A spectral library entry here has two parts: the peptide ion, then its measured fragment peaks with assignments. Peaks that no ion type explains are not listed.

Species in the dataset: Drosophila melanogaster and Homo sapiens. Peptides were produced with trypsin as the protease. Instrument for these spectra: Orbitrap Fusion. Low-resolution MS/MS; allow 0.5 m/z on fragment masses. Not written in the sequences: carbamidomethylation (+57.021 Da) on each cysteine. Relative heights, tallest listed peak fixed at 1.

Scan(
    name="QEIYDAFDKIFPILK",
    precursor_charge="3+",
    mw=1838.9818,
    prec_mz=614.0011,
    Mz=[735.34,242.08,136.06,120.10,608.04,146.99,373.15,470.23,617.25,596.22,560.81,599.29,702.24,260.10,792.04,355.25,631.10,187.11],
    intensity=[1.00,0.92,0.90,0.81,0.76,0.56,0.48,0.48,0.47,0.44,0.38,0.37,0.37,0.31,0.28,0.27,0.27,0.27],
    ann=["y_12^2+","y_2-H2O","imm(Y)","imm(F)","parent-H2O^3+","y_1","y_3","y_4","y_5","y_10^2+","y_9^2+","y_5-H2O","b_6-H2O","y_2","y_13^2+","y_3-H2O","b_5-H2O","y_3^2+"]
)
Probability: 99%

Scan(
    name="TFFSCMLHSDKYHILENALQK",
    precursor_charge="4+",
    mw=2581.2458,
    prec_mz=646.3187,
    Mz=[221.10,778.90,729.85,120.09,779.65,249.06,815.39,848.64,700.90,129.11,904.98,136.06,827.89,258.11,816.46,928.39,970.55,147.09,1094.20,702.30,275.11,929.39,573.25,736.42,257.16],
    intensity=[1.00,0.79,0.26,0.23,0.22,0.21,0.17,0.16,0.14,0.12,0.11,0.09,0.08,0.08,0.08,0.08,0.07,0.07,0.07,0.06,0.06,0.06,0.05,0.05,0.05],
    ann=["a_2","y_19^3+","y_18^3+","imm(F)","y_13^2+","b_2","y_7","y_14^2+","y_17^3+","y_1-H2O","y_15^2+","imm(Y)","b_13^2+ or y_20^3+","y_2-NH3","y_7 isotope","y_8","y_16^2+","y_1","y_18^2+","y_6","y_2","y_8 isotope","y_5","y_12^2+","y_2-H2O"]
)
Probability: 99%